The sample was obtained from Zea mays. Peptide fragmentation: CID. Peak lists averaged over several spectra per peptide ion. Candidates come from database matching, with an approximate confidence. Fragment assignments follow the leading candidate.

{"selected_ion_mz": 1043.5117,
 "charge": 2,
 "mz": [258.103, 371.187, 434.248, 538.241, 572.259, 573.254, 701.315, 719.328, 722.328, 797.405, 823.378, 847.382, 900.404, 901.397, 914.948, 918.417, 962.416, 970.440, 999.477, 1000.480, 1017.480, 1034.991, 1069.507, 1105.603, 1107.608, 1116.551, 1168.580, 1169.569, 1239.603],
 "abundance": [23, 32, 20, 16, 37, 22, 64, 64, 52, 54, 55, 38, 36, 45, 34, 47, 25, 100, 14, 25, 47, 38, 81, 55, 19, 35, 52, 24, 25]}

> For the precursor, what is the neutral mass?
2085.009 Da, where the mass equals 2 times (m/z − 1.00728).

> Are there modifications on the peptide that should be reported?
No, none to report.

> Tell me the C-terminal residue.
Lysine, K.

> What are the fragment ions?
258.103 b2, 371.187 b3, 572.259 b5, 573.254 b5 isotope, 701.315 b6-H2O, 719.328 b6, 722.328 y6, 823.378 y7, 847.382 b7, 900.404 b8-H2O, 901.397 b8-NH3, 914.948 y16(2+), 918.417 b8, 970.440 y8, 999.477 b9-H2O, 1017.480 b9, 1034.991 parent-NH3(2+), 1069.507 y9, 1116.551 b10, 1168.580 y10, 1169.569 y10 isotope, 1239.603 y11

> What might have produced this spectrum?
1. EQLSNFQAVVFTDMSIEK (almost certain, 99%)

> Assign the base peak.
m/z 970.440 is due to y8, that is, the last 8 residues (FTDMSIEK), charge 1+.

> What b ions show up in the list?
b2, b3, b5, b6, b7, b8, b9 and b10.

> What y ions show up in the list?
y6, y7, y8, y9, y10, y11 and y16.

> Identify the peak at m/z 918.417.
The peak at m/z 918.417 is the ion b8, which here means the first 8 residues (EQLSNFQA), charge 1+.